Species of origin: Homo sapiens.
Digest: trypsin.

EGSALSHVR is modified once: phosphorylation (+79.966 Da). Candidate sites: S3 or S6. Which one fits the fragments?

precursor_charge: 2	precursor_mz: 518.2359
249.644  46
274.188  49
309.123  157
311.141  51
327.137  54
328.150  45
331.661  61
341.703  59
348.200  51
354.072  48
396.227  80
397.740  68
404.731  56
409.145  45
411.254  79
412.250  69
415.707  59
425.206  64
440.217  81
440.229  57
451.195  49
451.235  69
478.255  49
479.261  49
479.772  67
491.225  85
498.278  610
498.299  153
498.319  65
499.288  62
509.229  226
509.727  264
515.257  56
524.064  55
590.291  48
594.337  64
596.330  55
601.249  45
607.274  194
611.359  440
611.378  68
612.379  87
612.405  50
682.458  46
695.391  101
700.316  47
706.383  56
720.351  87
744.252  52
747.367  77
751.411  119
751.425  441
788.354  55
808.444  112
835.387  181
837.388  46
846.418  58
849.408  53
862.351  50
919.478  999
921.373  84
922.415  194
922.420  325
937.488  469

Localization to S3 is in line with y6++ at 341.703, y4 at 498.278 and y5 at 611.359; localization to S6 is not. Modified at S3: EGS(ph)ALSHVR.

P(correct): 0.99
Fragment assignments:
  274.188 y2
  411.254 y3
  498.278 y4
  249.644 y4++
  611.359 y5
  341.703 y6++
  849.408 y7
  425.206 y7++
  354.072 b3
  594.337 y5-NH3
  751.425 y7-H3PO4
  808.444 y8-H3PO4
  404.731 y8-H3PO4++
  440.217 b5-H3PO4
  509.229 prec-H2O++
  509.727 prec-NH3++